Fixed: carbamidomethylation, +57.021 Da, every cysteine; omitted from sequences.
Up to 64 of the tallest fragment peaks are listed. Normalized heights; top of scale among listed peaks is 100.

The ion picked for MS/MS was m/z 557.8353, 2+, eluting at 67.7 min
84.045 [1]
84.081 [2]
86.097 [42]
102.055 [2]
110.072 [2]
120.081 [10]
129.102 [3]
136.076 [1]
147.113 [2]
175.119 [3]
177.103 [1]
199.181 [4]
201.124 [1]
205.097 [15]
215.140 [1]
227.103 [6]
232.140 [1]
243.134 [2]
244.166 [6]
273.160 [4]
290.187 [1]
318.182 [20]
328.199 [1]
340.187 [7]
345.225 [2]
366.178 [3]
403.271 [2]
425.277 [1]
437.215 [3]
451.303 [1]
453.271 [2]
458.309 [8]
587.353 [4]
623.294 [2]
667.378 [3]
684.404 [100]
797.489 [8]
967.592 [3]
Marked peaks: {"y6": 684.40, "immonium L/I": 86.10, "b3": 318.18, "b2": 205.10, "immonium F": 120.08, "y4": 458.31, "y7": 797.49, "int(IPE)": 340.19, "int(PE)": 227.10, "y5": 587.35, "y9": 967.59, "y1": 175.12, "y6-NH3": 667.38, "immonium E": 102.06, "y3": 345.23, "int(LIPE)": 453.27, "int(EI)": 243.13, "y2": 232.14, "a3": 290.19, "immonium E-H2O": 84.05, "a2": 177.10, "y3-NH3": 328.20, "int(EI-CO)": 215.14}
Ranked matches:
1. FGLIPEIIGR | 0.40
2. FGIIPELIGR | 0.40
3. FGLIPELIGR | 0.20
Measured neutral mass: 1113.656 Da

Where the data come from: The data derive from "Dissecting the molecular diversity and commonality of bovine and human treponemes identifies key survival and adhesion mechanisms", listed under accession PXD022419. Conditions of this sample: organism: Treponema phagedenis; material: cell pellet. The peptides result from digestion with trypsin. Acquired on Q Exactive.